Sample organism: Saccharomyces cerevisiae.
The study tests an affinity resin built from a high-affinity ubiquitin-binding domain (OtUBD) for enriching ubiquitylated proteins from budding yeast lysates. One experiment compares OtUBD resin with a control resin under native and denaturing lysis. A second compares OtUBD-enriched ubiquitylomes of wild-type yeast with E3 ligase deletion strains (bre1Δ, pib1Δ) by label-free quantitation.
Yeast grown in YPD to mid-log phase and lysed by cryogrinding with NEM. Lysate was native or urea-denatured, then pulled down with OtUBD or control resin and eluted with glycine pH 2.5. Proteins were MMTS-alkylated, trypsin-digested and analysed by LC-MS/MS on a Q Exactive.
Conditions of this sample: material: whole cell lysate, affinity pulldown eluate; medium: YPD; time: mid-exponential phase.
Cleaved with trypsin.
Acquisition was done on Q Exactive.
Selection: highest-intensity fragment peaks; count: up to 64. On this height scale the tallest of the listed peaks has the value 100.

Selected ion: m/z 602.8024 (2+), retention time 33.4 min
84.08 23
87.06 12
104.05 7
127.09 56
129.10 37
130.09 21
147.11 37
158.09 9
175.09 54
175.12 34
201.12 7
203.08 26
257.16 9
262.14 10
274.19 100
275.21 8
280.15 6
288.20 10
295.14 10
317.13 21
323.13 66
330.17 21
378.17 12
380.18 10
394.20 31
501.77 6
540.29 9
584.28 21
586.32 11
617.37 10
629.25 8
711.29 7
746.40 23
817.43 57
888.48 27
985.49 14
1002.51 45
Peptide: AMNAAENEVKK
Est. probability: 0.99
Not ruled out: none
Chemical formula: C49H85N15O18S
Monoisotopic mass: 1203.5918 Da
Explained intensity: 49%
Bonds covered: 7 of 10
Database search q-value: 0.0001
Source protein: Sphingolipid C4-hydroxylase SUR2 (SUR2, P38992)
Residues: 337-347
Species: Saccharomyces cerevisiae
Residues the ladder does not order: A1-M2, N7-V9
Fragment assignments: imm K-NH3 at 84.08, imm N at 87.06, imm M at 104.05, y1-H2O+ at 129.10, y1-NH3+ at 130.09, y1+ at 147.11, a2+ at 175.09, b2+ at 203.08, y2+ at 275.21, b3+ at 317.13, y9++ at 501.77, y5+ at 617.37, y6+ at 746.40, y7+ at 817.43, y8+ at 888.48, y9-NH3+ at 985.49, y9+ at 1002.51